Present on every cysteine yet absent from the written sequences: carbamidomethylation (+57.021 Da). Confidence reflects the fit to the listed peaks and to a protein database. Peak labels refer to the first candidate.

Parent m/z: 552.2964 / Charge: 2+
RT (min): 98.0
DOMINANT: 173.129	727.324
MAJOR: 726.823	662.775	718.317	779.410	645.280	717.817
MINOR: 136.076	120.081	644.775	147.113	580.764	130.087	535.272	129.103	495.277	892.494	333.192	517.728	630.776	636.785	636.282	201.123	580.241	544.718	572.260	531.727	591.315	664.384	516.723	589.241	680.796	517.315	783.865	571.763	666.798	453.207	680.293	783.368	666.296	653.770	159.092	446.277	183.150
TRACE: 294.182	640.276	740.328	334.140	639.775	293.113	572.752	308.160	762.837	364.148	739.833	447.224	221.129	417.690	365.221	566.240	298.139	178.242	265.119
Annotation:
immonium F	120.081
y(1)-H2O+	129.103
y(1)-NH3+	130.087
y(1)+	147.113
immonium W	159.092
b(3)-NH3+	308.160
y(2)+	333.192
y(3)+	446.277
y(8)++	495.277
y(4)+	517.315
y(5)+	664.384
y(6)+	779.410
y(7)+	892.494
Best hit: NPLDFALWK [very high, 99%]
Mods: none
Calculated monoisotopic mass: 1102.5811 Da
Error: -2.6 ppm
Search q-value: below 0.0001

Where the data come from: The biological material was derived from Moorella thermoacetica ATCC 39073. Proteins extracted with 1% SDS and 8 M urea, sonicated, trypsin digested, C18 spin column cleanup; EASY-nano-LC 1200 coupled to Orbitrap Fusion Lumos, DDA, label-free. Recorded for this sample: strain: ATCC 39073. Digestion was done with trypsin. Fragmentation: HCD; instrument: Orbitrap Fusion Lumos.